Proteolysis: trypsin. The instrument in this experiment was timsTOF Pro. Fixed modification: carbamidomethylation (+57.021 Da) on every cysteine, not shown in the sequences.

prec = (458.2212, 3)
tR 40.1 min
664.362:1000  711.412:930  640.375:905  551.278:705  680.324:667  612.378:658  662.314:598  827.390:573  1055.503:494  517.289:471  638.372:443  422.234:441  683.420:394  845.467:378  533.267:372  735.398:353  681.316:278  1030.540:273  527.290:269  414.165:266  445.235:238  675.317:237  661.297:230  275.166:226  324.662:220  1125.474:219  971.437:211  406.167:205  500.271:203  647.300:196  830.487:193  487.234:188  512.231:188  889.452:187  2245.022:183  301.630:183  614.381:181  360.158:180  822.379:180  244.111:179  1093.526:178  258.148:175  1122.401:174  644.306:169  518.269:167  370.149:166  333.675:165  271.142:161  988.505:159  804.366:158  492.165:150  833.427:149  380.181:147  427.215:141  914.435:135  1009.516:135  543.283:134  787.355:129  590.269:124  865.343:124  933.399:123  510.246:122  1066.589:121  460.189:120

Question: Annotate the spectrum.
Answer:
275.166	y_2
422.234	y_3
551.278	y_4
680.324	y_5
827.390	y_6
914.435	y_7
971.437	y_8
822.379	b_7
258.148	y_2-NH3
533.267	y_4-H2O
662.314	y_5-H2O
675.317	b_6-H2O
804.366	b_7-H2O
933.399	b_8-H2O

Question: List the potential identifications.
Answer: SKWGSFEEFQK
Probability correct: 0.99
Other possibilities: none in contention

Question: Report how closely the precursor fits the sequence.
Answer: Error in ppm: -3.0 (calculated m/z 458.2226).